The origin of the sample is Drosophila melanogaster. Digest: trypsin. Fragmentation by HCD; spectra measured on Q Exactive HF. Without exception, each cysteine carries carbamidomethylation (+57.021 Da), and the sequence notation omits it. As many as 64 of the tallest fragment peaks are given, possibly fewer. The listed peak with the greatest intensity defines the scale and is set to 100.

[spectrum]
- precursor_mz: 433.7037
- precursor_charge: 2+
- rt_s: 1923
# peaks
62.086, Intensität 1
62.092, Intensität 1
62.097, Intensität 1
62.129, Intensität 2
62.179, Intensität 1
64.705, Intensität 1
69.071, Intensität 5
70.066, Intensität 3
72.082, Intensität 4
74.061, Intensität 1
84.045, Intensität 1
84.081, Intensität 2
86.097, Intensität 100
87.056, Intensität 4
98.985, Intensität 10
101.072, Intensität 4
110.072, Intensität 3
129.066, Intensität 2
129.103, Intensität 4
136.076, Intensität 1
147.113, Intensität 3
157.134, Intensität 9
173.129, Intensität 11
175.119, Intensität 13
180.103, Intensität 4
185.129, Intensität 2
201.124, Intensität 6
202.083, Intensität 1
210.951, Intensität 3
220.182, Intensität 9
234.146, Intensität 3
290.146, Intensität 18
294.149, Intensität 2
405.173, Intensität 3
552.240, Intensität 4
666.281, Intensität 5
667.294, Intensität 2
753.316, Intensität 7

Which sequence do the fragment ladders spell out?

The precursor at m/z 433.7037, charge 2+, has a neutral mass of 865.393 Da.

Reading from the C-terminal end, the y series starts at water plus a proton (19.018):
y1 175.119: +156.101 = R
y2 290.146: +115.027 = D
y3 405.173: +115.027 = D
y4 552.240: +147.067 = F
y5 666.281: +114.041 = N
y6 753.316: +87.035 = S
The last y ion falls 113.08 short of MH+, which corresponds to L/I

Match = ISNFDDR, mass (calc.) = 865.393 Da. The ladders do not distinguish L from I.

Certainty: confident, 99%
Explained peaks: 86.097 immonium L/I; 87.056 immonium N; 173.129 a2; 175.119 y1; 201.124 b2; 202.083 internal SN; 290.146 y2; 405.173 y3; 552.240 y4; 666.281 y5; 753.316 y6